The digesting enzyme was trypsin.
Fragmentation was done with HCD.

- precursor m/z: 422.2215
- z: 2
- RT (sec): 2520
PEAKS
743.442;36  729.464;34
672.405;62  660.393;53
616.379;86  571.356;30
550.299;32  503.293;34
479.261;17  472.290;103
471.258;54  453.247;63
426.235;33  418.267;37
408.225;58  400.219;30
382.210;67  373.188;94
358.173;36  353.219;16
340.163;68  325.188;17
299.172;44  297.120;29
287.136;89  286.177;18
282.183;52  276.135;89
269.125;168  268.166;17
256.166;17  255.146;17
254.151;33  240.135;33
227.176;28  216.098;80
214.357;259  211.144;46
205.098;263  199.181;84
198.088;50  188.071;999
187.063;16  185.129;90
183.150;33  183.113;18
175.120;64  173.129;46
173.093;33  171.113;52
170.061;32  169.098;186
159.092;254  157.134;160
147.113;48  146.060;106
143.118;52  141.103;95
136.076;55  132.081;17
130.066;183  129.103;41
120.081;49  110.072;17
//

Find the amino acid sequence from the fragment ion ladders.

Precursor at m/z 422.2215 and 2+, hence neutral mass 842.428 Da.

y ions: C-terminus first, starting mass water plus a proton (19.018):
y1 205.098: +186.080 = W
y2 276.135: +71.037 = A
y3 373.188: +97.053 = P
Subtracting the last y ion from MH+: 470.25 = a gap, not read here

Series: b; read from: N-terminus; start: a proton (1.007):
b2 185.129: +184.122 = a gap (could be A + L/I, in either order)
b3 299.172: +114.043 = N
b4 400.219: +101.047 = T
b5 471.258: +71.039 = A
Delta (MH+ - H2O - last b): 354.17 = a gap, not read here

So far the sequence reads <gap 184.122>NTAPAW, with masses in place of the unread parts.

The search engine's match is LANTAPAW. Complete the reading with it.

184.122: LA, 184.121 by calculation
The peptide's calculated mass is 842.429 Da.

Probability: 0.99
Peaks accounted for: a2 at 157.13, immonium W at 159.09, b2 at 185.13, y1 at 205.10, internal APA at 240.14, internal ANT-H2O at 269.13, y2 at 276.14, internal ANT at 287.14, b3 at 299.17, internal ANTA at 358.17, y3 at 373.19, b4-H2O at 382.21, b4 at 400.22, b5-H2O at 453.25, b5 at 471.26, b6-H2O at 550.30